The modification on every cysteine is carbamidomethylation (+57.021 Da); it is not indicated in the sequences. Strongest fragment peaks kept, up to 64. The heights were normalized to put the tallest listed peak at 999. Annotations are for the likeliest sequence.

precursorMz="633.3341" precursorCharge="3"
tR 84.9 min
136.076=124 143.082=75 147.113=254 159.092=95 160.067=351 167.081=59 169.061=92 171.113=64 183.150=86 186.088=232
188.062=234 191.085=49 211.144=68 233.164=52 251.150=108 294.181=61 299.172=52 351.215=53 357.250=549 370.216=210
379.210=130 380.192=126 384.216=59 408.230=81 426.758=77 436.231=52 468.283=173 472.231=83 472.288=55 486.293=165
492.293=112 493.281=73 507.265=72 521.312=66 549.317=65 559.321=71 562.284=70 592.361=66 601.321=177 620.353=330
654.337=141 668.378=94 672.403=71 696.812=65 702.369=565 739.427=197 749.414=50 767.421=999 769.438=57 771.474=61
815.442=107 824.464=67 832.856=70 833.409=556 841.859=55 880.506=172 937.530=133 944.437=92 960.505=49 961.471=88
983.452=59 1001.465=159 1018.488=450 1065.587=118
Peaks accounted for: 147.113: y_1, 357.250: y_3, 486.293: y_4, 601.321: y_5, 702.369: y_6, 833.409: y_7, 961.471: y_8, 1018.488: y_9, 379.210: b_4, 492.293: b_5, 549.317: b_6, 620.353: b_7, 767.421: b_8, 384.216: b_8++, 880.506: b_9, 937.530: b_10, 1065.587: b_11, 468.283: y_4-H2O, 944.437: y_8-NH3, 472.231: y_8-H2O++, 1001.465: y_9-NH3, 749.414: b_8-H2O, 351.215: a_4, 592.361: a_7, 739.427: a_8, 171.113: int. LG, 183.150: int. PI-CO, 186.088: int. GQ, 211.144: int. PI, 251.150: int. HL, 299.172: int. IGQ
Top candidate: LAGHLGAFIGQMTDEPIK [almost certain, 99%]
PTMs: none
Chemical formula: C85H136N22O25S
Cleavages seen: 13 of 17
Organism: Paracoccus denitrificans
Order not shown by the fragments: L1-H4, P16-I17

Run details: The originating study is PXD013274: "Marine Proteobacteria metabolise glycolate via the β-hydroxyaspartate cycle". Biological source: Paracoccus denitrificans PD1222. Recorded for this sample: strain: PD1222; material: cells; time: mid-exponential phase; extract: SDS lysate, tryptic peptides (SP3). The peptides result from digestion with trypsin. Instrument | Q Exactive.